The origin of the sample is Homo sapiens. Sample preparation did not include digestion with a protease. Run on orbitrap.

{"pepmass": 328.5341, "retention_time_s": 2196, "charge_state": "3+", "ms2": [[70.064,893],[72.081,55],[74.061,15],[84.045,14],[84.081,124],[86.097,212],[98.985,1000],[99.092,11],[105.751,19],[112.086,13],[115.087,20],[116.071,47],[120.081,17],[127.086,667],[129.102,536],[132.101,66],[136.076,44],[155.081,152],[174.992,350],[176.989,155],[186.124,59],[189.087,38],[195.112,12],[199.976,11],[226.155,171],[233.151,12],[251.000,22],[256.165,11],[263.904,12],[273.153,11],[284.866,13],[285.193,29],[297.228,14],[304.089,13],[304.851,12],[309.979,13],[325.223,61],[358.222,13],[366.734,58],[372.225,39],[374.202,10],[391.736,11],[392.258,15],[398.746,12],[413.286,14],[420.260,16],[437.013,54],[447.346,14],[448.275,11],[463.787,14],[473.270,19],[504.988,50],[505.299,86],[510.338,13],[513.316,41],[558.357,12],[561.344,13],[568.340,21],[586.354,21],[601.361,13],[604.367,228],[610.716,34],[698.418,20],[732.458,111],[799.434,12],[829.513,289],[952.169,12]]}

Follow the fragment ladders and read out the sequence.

The precursor ion at m/z 328.5341 carries charge 3+, so its neutral mass is 982.580 Da.

Take water plus a proton (19.018) as the start and read the y series from the C-terminus:
y1 132.101: +113.083 = L/I
y2 233.151: +101.050 = T
y4 448.275: +215.124 = a mass that would fit K + S
y5 505.299: +57.024 = G
y6 604.367: +99.068 = V
y7 732.458: +128.091 = K
y8 829.513: +97.055 = P
Step from the final y ion to the whole peptide (MH+): 154.07 = a mass that would fit G + P

What the steps support is <154.07>PKVG<215.124>TL; they leave the rest open. Any L could be I.

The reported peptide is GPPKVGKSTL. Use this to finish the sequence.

154.07 = GP (calculated 154.074)
215.124 = KS (calculated 215.127)
Peptide mass: 982.581 Da (calculated).

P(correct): 99%
Matched peaks: 132.10 y1, 233.15 y2, 448.28 y4, 505.30 y5, 604.37 y6, 732.46 y7, 366.73 y7++, 829.51 y8, 463.79 y9++, 155.08 b2, 586.35 y6-H2O, 358.22 y7-NH3++, 127.09 a2, 186.12 int. GK, 189.09 int. ST, 195.11 int. PP, 226.16 int. PK, 273.15 int. GKS, 285.19 int. KVG, 325.22 int. PKV, 372.23 int. VGKS, 374.20 int. GKST, 413.29 int. KVGK, 510.34 int. PKVGK, 70.06 imm. P, 72.08 imm. V, 74.06 imm. T, 84.08 imm. K-NH3, 86.10 imm. L/I